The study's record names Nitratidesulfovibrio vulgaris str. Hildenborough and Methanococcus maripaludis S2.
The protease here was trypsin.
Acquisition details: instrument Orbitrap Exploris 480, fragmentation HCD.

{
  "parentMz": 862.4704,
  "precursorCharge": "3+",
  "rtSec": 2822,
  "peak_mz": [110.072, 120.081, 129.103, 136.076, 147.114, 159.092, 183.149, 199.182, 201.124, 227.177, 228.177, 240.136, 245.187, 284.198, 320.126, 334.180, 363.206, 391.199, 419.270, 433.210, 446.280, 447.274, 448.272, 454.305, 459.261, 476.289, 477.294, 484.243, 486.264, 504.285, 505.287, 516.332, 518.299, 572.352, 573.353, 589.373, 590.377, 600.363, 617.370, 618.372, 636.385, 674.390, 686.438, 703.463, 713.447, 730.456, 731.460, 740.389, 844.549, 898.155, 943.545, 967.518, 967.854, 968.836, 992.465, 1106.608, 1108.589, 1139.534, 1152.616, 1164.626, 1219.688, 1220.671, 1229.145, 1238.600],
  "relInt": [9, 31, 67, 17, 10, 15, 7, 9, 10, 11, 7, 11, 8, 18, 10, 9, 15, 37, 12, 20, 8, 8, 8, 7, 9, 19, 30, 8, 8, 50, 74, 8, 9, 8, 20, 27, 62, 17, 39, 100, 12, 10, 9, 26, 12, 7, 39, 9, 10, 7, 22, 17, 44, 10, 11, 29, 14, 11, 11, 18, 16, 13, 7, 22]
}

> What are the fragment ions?
- y1, 147.114
- y3, 446.280
- y9, 943.545
- y10, 1106.608
- y11, 1219.688
- y12++, 674.390
- y20++, 1164.626
- y21++, 1229.145
- b4, 486.264
- b8, 992.465
- b9, 1139.534
- b10, 1238.600
- b12++, 740.389
- y1-H2O, 129.103
- b2-H2O, 240.136
- IYG internal, 334.180
- EFVK internal, 504.285
- immonium F, 120.081
- immonium Y, 136.076
- immonium W, 159.092

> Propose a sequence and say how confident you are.
* KEIDEFTEFVKIYGAQGLAWIK, probability 0.99

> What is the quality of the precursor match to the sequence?
The expected m/z is 862.4599, making the error +12.2 ppm.

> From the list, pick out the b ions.
b4, b8, b9, b10 and b12.